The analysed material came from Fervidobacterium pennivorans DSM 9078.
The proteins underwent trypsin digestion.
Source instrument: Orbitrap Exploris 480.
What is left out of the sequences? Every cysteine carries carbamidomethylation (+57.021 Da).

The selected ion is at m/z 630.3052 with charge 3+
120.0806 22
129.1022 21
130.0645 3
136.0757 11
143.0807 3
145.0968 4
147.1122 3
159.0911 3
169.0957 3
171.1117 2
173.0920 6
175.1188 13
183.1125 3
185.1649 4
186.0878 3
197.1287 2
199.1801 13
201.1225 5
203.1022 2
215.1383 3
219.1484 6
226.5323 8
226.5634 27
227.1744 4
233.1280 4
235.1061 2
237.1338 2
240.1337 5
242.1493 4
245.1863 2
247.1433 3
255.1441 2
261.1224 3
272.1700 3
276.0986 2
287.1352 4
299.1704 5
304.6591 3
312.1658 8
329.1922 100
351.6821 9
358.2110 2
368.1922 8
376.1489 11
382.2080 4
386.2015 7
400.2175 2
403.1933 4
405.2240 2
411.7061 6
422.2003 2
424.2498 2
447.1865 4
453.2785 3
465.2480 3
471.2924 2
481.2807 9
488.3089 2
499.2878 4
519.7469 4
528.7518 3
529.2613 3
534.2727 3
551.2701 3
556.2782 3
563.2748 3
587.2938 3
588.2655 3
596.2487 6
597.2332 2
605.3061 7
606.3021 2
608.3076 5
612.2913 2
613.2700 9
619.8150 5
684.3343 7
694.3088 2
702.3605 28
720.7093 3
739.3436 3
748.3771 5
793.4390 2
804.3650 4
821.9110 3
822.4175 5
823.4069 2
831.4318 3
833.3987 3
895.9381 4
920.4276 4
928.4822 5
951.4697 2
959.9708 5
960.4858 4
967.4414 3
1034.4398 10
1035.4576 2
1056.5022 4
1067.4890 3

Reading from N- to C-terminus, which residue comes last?
R (arginine).

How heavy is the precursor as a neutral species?
With 1.00728 as the proton mass, (m/z − 1.00728) × 3 = 1887.894 Da.

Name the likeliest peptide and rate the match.
1) KNDLHVDFSMPAEMVR (prob. 99%)

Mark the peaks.
702.36,y6
120.08,F immonium
175.12,y1
351.68,y6 2+
684.33,y6-H2O
605.31,y5
411.71,b7 2+
822.42,b7
608.31,b5
920.43,y8
403.19,b7-NH3 2+
519.75,b9-H2O 2+
1056.50,b9
528.75,b9 2+
833.40,y7
304.66,b5 2+
1067.49,y9
587.29,y5-H2O
534.27,y4
951.47,b8-H2O
405.22,y3